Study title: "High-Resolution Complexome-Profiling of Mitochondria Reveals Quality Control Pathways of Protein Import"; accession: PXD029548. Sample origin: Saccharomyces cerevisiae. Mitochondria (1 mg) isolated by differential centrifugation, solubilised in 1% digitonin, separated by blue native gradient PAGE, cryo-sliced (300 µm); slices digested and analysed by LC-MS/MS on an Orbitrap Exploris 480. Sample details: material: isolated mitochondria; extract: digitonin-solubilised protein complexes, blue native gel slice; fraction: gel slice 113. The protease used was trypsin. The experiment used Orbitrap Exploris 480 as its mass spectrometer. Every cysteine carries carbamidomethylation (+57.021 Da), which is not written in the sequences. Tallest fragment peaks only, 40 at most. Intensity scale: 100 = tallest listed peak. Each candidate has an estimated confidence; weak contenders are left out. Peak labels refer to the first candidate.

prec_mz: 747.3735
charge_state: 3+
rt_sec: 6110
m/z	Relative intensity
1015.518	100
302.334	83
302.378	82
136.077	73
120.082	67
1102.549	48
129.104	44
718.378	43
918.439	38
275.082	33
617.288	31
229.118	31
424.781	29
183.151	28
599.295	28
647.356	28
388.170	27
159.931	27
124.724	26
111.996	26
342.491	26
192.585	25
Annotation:
- 647.356: y6
- 718.378: y7
- 1015.518: y10
- 1102.549: y11
- 275.082: b2
- 388.170: b3
- 136.077: imm Y
Candidate: NCLPIYYTLSPAEAASNLSR - probable
Mods: only the fixed ones | Error: +1.9 ppm | Share of listed intensity explained: 37% | Cleavages seen: 6 of 19 | From protein: Glutamyl-tRNA(Gln) amidotransferase subunit A, mitochondrial (HER2, Q03557) | Residues: 280-299 | Protein's organism: Saccharomyces cerevisiae